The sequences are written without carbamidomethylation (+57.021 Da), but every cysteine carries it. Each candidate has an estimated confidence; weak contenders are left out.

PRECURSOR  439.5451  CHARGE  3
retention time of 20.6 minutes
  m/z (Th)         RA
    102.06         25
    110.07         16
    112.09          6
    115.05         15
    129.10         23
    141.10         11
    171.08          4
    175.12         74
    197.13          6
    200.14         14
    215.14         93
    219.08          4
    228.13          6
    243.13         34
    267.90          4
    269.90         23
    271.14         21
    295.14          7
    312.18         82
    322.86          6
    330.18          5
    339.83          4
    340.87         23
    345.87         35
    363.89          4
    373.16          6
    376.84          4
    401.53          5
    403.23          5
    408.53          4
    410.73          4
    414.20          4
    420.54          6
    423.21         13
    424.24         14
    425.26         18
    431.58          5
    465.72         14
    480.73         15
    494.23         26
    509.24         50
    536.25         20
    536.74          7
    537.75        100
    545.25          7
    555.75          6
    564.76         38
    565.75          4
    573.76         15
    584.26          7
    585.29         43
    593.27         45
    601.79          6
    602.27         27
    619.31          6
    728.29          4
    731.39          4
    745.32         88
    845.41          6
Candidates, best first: {"LESK(+114.04)CCIHR": "99%"}
Modified residues: a diglycine remnant of ubiquitin on K4
Theoretical neutral mass: 1315.6125 Da
Bond coverage: 8 of 8
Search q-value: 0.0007
Protein: Tyrosine-protein kinase Fes/Fps (Fes, P16879)
Protein positions: 674-682
Specificity: one end was not made by the enzyme
Ion assignments:
* 175.12 = y1
* 312.18 = y2
* 425.26 = y3
* 585.29 = y4
* 745.32 = y5
* 373.16 = y5++
* 494.23 = y6++
* 537.75 = y7++
* 602.27 = y8++
* 243.13 = b2
* 593.27 = y8-H2O++
* 215.14 = a2
* 330.18 = SK(+114.04) internal
* 102.06 = imm(E)
* 110.07 = imm(H)
* 112.09 = imm(R-NH3)

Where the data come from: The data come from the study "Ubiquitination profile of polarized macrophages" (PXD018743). Origin (species): Mus musculus. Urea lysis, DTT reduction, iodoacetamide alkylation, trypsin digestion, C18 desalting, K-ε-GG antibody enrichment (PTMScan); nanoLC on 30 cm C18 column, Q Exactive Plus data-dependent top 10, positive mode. Enzymatic digestion was performed using trypsin. How were the ions fragmented? By HCD.